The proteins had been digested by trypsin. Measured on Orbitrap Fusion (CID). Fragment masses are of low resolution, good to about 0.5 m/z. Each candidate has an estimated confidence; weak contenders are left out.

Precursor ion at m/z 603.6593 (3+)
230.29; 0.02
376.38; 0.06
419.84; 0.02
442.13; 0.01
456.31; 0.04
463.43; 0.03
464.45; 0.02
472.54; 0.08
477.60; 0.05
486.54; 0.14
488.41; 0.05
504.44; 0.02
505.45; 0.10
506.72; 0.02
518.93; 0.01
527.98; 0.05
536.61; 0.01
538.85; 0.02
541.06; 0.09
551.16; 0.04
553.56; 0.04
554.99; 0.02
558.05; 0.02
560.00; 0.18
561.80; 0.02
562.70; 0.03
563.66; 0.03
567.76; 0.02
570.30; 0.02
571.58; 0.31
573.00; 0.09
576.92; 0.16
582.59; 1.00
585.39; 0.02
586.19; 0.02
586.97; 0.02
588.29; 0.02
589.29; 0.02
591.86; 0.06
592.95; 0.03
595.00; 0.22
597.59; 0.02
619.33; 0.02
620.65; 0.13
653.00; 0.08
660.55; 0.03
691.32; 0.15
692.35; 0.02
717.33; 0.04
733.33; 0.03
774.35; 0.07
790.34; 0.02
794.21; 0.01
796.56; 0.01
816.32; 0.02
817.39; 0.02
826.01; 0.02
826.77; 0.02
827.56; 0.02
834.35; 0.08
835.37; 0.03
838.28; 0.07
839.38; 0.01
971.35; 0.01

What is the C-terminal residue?
Lysine (K).

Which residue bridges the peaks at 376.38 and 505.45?
It works out to 129.07, which fits glutamate (E) (residue mass 129.04).

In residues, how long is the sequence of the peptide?
It contains 11 residues.

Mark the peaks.
376.38: y_1; 505.45: y_2; 691.32: y_4; 838.28: y_5; 456.31: b_2; 733.33: b_4; 834.35: b_5; 486.54: b_6^2; 560.00: b_7^2; 653.00: b_9^2; 717.33: b_10^2; 692.35: y_4 iso1; 835.37: b_5 iso1; 839.38: y_5 iso1

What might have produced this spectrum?
1. [TMT6plex]-LIYNTHM[Oxidation]ADEK[TMT6plex]	99%

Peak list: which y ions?
y1, y2, y4 and y5.